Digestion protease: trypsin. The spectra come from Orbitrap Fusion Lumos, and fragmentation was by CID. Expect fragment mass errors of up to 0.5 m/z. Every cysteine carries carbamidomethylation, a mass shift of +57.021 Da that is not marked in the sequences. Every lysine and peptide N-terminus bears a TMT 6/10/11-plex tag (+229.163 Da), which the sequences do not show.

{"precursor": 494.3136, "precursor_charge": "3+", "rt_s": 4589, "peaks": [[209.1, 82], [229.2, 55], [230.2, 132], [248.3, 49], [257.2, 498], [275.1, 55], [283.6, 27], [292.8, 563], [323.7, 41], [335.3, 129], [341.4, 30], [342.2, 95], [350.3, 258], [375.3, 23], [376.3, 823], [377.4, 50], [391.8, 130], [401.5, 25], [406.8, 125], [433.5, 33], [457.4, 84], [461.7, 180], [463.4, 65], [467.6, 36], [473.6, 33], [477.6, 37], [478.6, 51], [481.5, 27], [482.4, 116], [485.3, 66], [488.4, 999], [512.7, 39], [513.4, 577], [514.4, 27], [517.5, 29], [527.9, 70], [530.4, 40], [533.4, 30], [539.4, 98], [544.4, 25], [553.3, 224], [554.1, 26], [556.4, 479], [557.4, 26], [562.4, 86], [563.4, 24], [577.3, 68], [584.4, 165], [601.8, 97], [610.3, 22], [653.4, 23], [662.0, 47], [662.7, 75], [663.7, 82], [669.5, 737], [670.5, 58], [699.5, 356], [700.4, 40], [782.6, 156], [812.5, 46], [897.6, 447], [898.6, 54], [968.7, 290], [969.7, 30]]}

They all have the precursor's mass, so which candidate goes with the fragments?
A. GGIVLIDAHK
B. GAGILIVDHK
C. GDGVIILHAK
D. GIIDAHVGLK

Choose A, GGIVLIDAHK.

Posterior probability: 99%
Fragment matches:
- y1 +K, 376.3
- y2 +H, 513.4
- y2^2, 257.2
- y3 +A, 584.4
- y3^2, 292.8
- y4 +D, 699.5
- y4^2, 350.3
- y5 +I, 812.5
- y5^2, 406.8
- y6^2 +L, 463.4
- b3 +GGI, 457.4
- b4 +V, 556.4
- b5 +L, 669.5
- b5^2, 335.3
- b6 +I, 782.6
- b6^2, 391.8
- b7 +D, 897.6
- b8 +A, 968.7
- b9^2 +H, 553.3
- b4-NH3, 539.4
- p-H2O^3, 488.4
- y1 isotope, 377.4
- y2 isotope, 514.4
- b4 isotope, 557.4
- b5 isotope, 670.5
- y4 isotope, 700.4
- b7 isotope, 898.6
- b8 isotope, 969.7